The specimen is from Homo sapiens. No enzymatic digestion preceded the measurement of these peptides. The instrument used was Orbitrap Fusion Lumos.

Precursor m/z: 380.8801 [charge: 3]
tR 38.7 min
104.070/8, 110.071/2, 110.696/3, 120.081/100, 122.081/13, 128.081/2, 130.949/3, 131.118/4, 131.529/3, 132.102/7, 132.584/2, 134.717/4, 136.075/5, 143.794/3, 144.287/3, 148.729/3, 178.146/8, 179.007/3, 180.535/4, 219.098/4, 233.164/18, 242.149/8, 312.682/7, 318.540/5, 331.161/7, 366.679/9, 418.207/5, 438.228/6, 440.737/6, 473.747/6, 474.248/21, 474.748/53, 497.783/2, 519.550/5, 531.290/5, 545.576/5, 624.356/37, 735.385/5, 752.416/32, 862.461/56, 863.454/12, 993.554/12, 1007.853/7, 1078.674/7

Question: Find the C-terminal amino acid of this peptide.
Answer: Residue: leucine or isoleucine (L/I).

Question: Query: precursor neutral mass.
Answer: 1139.618 Da, which is the difference m/z − 1.00728 multiplied by 3.

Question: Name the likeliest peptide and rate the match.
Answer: FIQQHRQAL (confidence 0.99)

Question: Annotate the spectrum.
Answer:
y1+: 132.10
y5+: 624.36
y5++: 312.68
y6+: 752.42
y7++: 440.74
y8+: 993.55
y6-NH3+: 735.39
y7-NH3+: 863.45
a2+: 233.16
internal-IQ: 242.15
immonium H: 110.07
immonium F: 120.08

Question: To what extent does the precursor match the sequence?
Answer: Theory gives m/z 380.8806; the error is then -1.3 ppm.

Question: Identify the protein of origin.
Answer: Neurobeachin-like protein 2 (NBEAL2, Q6ZNJ1), residues 2259 to 2267.

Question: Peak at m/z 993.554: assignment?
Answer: The ion y8+ gives the peak at m/z 993.554; it corresponds to the last 8 residues (IQQHRQAL), charge 1+.

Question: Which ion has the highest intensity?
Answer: The signal at m/z 120.081 is annotated immonium F: the immonium ion of phenylalanine.